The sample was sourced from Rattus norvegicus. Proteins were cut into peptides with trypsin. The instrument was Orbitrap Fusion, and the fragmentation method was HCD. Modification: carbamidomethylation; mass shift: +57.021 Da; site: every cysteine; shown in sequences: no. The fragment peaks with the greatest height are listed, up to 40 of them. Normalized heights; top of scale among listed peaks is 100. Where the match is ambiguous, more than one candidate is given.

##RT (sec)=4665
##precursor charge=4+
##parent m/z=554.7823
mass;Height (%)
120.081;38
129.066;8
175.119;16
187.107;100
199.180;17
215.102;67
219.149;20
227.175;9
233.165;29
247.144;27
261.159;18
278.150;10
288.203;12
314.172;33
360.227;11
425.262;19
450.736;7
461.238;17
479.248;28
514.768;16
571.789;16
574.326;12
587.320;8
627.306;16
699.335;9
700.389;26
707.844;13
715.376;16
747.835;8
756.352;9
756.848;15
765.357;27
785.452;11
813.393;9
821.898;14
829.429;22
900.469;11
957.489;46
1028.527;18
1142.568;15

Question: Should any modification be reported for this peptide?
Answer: No, none.

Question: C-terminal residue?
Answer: Arginine, i.e. R.

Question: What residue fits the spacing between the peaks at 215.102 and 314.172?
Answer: The spacing comes out at 99.070. That corresponds to valine (V), residue mass 99.068.

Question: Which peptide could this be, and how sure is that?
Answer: DVVFLIDGSQNAGAEFQHIR
How sure: near certain, 99%
Runners-up: none

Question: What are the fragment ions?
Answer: imm F 120.081; int. AG 129.066; y1 175.119; a2 187.107; int. LI-CO 199.180; b2 215.102; int. VF-CO 219.149; int. LI 227.175; int. FL-CO 233.165; int. VF 247.144; int. FL 261.159; y2 288.203; b3 314.172; int. VFL 360.227; y3 425.262; y7^2 450.736; b4 461.238; y8^2 479.248; y9^2 514.768; y10^2 571.789; b5 574.326; y11-NH3^2 627.306; y13-NH3^2 699.335; y5 700.389; y13^2 707.844; y14-H2O^2 756.352; y14-NH3^2 756.848; y14^2 765.357; y15-NH3^2 813.393; y15^2 821.898; y6 829.429; y7 900.469; y8 957.489; y9 1028.527; y10 1142.568

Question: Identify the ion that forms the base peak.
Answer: It is a2 at m/z 187.107: the first 2 residues (DV), charge 1+, minus CO.

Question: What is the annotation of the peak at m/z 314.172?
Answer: The m/z 314.172 peak is b3, meaning the first 3 residues (DVV), charge 1+.

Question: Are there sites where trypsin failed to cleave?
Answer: None.